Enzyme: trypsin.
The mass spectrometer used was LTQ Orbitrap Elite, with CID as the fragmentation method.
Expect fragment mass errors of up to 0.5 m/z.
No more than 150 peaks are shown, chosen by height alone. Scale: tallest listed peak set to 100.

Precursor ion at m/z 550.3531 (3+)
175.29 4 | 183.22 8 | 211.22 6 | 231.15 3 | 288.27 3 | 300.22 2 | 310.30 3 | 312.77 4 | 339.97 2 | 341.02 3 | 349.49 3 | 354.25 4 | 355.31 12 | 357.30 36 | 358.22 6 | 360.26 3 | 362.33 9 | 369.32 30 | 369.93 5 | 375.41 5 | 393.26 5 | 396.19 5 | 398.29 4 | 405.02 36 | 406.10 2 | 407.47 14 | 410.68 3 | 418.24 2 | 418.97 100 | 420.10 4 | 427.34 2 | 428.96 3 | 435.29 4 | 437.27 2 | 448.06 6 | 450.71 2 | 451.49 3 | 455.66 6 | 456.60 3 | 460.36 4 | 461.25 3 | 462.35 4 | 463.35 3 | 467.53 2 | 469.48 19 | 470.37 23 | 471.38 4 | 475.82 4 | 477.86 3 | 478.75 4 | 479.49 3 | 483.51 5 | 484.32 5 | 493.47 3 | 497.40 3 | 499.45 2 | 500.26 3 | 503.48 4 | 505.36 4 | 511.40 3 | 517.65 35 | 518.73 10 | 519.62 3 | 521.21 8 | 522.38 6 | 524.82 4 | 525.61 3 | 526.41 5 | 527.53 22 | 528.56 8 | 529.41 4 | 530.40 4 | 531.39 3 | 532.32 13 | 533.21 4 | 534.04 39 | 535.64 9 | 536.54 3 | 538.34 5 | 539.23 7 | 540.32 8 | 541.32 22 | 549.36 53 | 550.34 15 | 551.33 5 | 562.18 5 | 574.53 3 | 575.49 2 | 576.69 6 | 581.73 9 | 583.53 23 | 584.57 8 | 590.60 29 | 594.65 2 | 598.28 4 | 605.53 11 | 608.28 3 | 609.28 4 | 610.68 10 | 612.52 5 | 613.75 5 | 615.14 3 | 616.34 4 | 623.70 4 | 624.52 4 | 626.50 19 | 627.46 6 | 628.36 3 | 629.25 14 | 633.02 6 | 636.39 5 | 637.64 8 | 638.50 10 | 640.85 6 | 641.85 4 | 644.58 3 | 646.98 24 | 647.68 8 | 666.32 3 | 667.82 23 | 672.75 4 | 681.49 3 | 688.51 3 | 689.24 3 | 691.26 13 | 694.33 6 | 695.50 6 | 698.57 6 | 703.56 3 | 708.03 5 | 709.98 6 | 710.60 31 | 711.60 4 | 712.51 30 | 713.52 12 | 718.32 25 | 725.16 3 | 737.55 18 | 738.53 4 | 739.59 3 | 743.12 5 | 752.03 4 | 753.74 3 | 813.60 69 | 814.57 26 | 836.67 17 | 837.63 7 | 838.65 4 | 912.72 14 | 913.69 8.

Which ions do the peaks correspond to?
ion	m/z
y3	357.30
y3 iso1	358.22
b6(2+)	369.32
y7(2+)	407.47
b7(2+)	418.97
b8(2+)	469.48
y4	470.37
y4 iso1	471.38
b4	527.53
b4 iso1	528.56
b9(2+)	534.04
y5	583.53
y5 iso1	584.57
b10(2+)	590.60
b5	624.52
y11(2+)	626.50
b11(2+)	646.98
y6	712.51
y6 iso1	713.52
b6	737.55
b6 iso1	738.53
y7	813.60
y7 iso1	814.57
b7	836.67
b7 iso1	837.63
y8	912.72
y8 iso1	913.69

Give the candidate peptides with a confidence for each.
RKLEPLVTELIPIK
Estimated confidence: 0.99

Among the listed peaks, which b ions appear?
b4, b5, b6, b7, b8, b9, b10 and b11.

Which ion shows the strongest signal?
The ion observed at m/z 418.97 is b7(2+). It represents the first 7 residues (RKLEPLV), charge 2+.